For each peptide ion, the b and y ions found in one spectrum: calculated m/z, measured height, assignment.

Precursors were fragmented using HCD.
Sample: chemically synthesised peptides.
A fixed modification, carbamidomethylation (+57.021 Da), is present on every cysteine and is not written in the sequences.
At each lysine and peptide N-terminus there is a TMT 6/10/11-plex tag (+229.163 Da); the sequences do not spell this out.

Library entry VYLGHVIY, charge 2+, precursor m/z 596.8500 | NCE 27
- 295.1652 (0.060) = y2,
- 400.2368 (1.000) = b5^2,
- 449.7710 (0.970) = b6^2,
- 506.3131 (0.350) = b7^2,
- 605.3860 (0.020) = b3,
- 662.4075 (0.110) = b4,
- 799.4664 (0.100) = b5,
- 898.5348 (0.040) = b6

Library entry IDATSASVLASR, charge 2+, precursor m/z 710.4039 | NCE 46
- 175.1190 (0.850) = y1,
- 262.1510 (0.200) = y2,
- 333.1881 (0.130) = y3,
- 343.2543 (0.320) = b1,
- 446.2722 (0.130) = y4,
- 458.2812 (1.000) = b2,
- 529.3184 (0.310) = b3,
- 545.3406 (0.090) = y5,
- 630.3660 (0.400) = b4,
- 632.3726 (0.080) = y6,
- 703.4097 (0.100) = y7,
- 717.3980 (0.450) = b5,
- 788.4351 (0.410) = b6,
- 790.4418 (0.120) = y8,
- 875.4672 (0.580) = b7,
- 891.4894 (0.060) = y9,
- 962.5266 (0.420) = y10,
- 974.5356 (0.060) = b8,
- 1077.5535 (0.130) = y11,
- 1087.6196 (0.020) = b9

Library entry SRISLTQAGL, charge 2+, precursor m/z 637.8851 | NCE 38
- 132.1019 (0.184) = y1,
- 189.1234 (0.306) = y2,
- 260.1605 (0.082) = y3,
- 393.7554 (0.041) = b5^2,
- 444.2792 (0.204) = b6^2,
- 473.3033 (0.061) = b2,
- 508.3085 (1.000) = b7^2,
- 543.8271 (0.469) = b8^2,
- 572.3378 (0.388) = b9^2,
- 673.4194 (0.020) = b4,
- 786.5035 (0.041) = b5,
- 887.5512 (0.102) = b6,
- 1015.6097 (0.102) = b7,
- 1086.6469 (0.041) = b8,
- 1143.6683 (0.041) = b9

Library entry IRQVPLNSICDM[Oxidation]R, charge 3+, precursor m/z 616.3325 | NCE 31
- 175.1190 (0.040) = y1,
- 250.1813 (0.020) = b2^2,
- 314.2106 (0.030) = b3^2,
- 322.1544 (0.300) = y2,
- 363.7448 (0.040) = b4^2,
- 412.2712 (0.040) = b5^2,
- 468.8132 (0.060) = b6^2,
- 525.8347 (0.080) = b7^2,
- 561.2575 (0.020) = y9^2,
- 569.3507 (0.110) = b8^2,
- 597.2119 (0.040) = y4,
- 625.8928 (0.070) = b9^2,
- 705.9081 (0.030) = b10^2,
- 710.2960 (0.010) = y5,
- 726.4824 (0.050) = b4,
- 763.4216 (1.000) = b11^2,
- 797.3281 (0.030) = y6,
- 836.9393 (0.020) = b12^2,
- 911.3710 (0.040) = y7,
- 936.6192 (0.010) = b6,
- 1024.4551 (0.010) = y8,
- 1050.6621 (0.010) = b7,
- 1121.5078 (0.020) = y9,
- 1137.6942 (0.010) = b8

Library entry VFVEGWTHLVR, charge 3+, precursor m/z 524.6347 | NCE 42
- 175.1190 (0.400) = y1,
- 262.6688 (0.390) = y4^2,
- 274.1874 (0.210) = y2,
- 313.1927 (0.120) = y5^2,
- 329.2386 (0.630) = b1,
- 387.2714 (0.540) = y3,
- 406.2323 (0.010) = y6^2,
- 434.7430 (0.020) = y7^2,
- 476.3070 (1.000) = b2,
- 524.3303 (0.580) = y4,
- 575.3754 (0.510) = b3,
- 625.3780 (0.460) = y5,
- 704.4180 (0.310) = b4,
- 761.4395 (0.380) = b5,
- 811.4573 (0.050) = y6,
- 868.4788 (0.150) = y7,
- 947.5188 (0.030) = b6,
- 997.5214 (0.060) = y8,
- 1048.5665 (0.030) = b7,
- 1096.5898 (0.010) = y9

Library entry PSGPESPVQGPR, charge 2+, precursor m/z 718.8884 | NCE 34
- 175.1190 (0.295) = y1,
- 272.1717 (0.189) = y2,
- 327.2230 (0.063) = b1,
- 329.1932 (0.358) = y3,
- 414.2550 (0.916) = b2,
- 457.2518 (0.147) = y4,
- 471.2765 (0.705) = b3,
- 568.3292 (0.053) = b4,
- 653.3729 (0.379) = y6,
- 697.3718 (1.000) = b5,
- 740.4050 (1.000) = y7,
- 784.4039 (0.653) = b6,
- 869.4476 (0.042) = y8,
- 966.5003 (0.379) = y9,
- 980.5250 (0.389) = b8,
- 1023.5218 (0.389) = y10,
- 1108.5836 (0.368) = b9,
- 1110.5538 (0.263) = y11,
- 1165.6051 (0.147) = b10,
- 1262.6578 (0.158) = b11

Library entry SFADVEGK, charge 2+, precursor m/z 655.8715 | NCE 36
- 317.2022 (0.290) = b1,
- 376.2757 (0.100) = y1,
- 433.2972 (0.470) = y2,
- 464.2707 (0.210) = b2,
- 535.3077 (0.170) = b3,
- 562.3398 (0.280) = y3,
- 650.3347 (1.000) = b4,
- 661.4082 (0.630) = y4,
- 749.4031 (0.210) = b5,
- 776.4351 (0.210) = y5,
- 847.4723 (0.200) = y6,
- 878.4457 (0.280) = b6,
- 935.4672 (0.060) = b7,
- 994.5406 (0.200) = y7

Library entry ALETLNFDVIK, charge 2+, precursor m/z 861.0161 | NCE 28
- 301.2073 (0.420) = b1,
- 376.2757 (1.000) = y1,
- 414.2914 (0.390) = b2,
- 489.3598 (0.380) = y2,
- 543.3340 (0.600) = b3,
- 588.4282 (1.000) = y3,
- 644.3817 (0.310) = b4,
- 703.4551 (0.260) = y4,
- 757.4657 (0.320) = b5,
- 850.5236 (0.240) = y5,
- 871.5087 (0.280) = b6,
- 964.5665 (0.370) = y6,
- 1018.5771 (0.140) = b7,
- 1077.6505 (0.160) = y7,
- 1133.6040 (0.600) = b8,
- 1178.6982 (0.300) = y8,
- 1232.6724 (0.230) = b9,
- 1307.7408 (0.200) = y9,
- 1345.7565 (0.310) = b10,
- 1420.8250 (0.160) = y10

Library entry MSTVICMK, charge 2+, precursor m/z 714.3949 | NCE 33
- 361.2107 (0.830) = b1,
- 376.2757 (0.640) = y1,
- 448.2427 (0.410) = b2,
- 507.3162 (0.400) = y2,
- 549.2904 (0.620) = b3,
- 648.3588 (0.950) = b4,
- 667.3469 (1.000) = y3,
- 761.4429 (0.700) = b5,
- 780.4309 (0.850) = y4,
- 879.4993 (0.310) = y5,
- 921.4735 (0.370) = b6,
- 980.5470 (0.260) = y6,
- 1052.5140 (0.160) = b7,
- 1067.5791 (0.700) = y7

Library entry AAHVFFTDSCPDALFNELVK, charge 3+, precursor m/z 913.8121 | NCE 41
- 255.1553 (0.290) = b3^2,
- 301.2073 (0.130) = b1,
- 304.6895 (0.340) = b4^2,
- 372.2444 (0.350) = b2,
- 376.2757 (0.630) = y1,
- 378.2237 (0.230) = b5^2,
- 451.7579 (0.090) = b6^2,
- 475.3441 (0.340) = y2,
- 502.2818 (0.030) = b7^2,
- 509.3033 (1.000) = b3,
- 559.7952 (0.140) = b8^2,
- 588.4282 (0.230) = y3,
- 603.3113 (0.060) = b9^2,
- 608.3718 (0.520) = b4,
- 717.4708 (0.100) = y4,
- 755.4402 (0.270) = b5,
- 789.3665 (0.030) = b12^2,
- 831.5137 (0.120) = y5,
- 902.5086 (0.100) = b6,
- 978.5822 (0.110) = y6,
- 1003.5563 (0.020) = b7,
- 1091.6663 (0.030) = y7,
- 1118.5833 (0.060) = b8,
- 1205.6152 (0.020) = b9

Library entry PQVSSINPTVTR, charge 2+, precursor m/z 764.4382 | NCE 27
- 175.1190 (1.000) = y1,
- 276.1666 (0.226) = y2,
- 327.2230 (0.032) = b1,
- 375.2350 (0.097) = y3,
- 455.2816 (0.774) = b2,
- 476.2827 (0.032) = y4,
- 554.3500 (0.807) = b3,
- 573.3355 (0.355) = y5,
- 687.3784 (0.290) = y6,
- 728.4140 (0.290) = b5,
- 800.4625 (0.129) = y7,
- 841.4981 (0.387) = b6,
- 887.4945 (0.484) = y8,
- 955.5410 (0.709) = b7,
- 974.5266 (0.613) = y9,
- 1073.5950 (0.226) = y10,
- 1153.6415 (0.065) = b9,
- 1201.6536 (0.097) = y11,
- 1252.7098 (0.161) = b10,
- 1353.7576 (0.161) = b11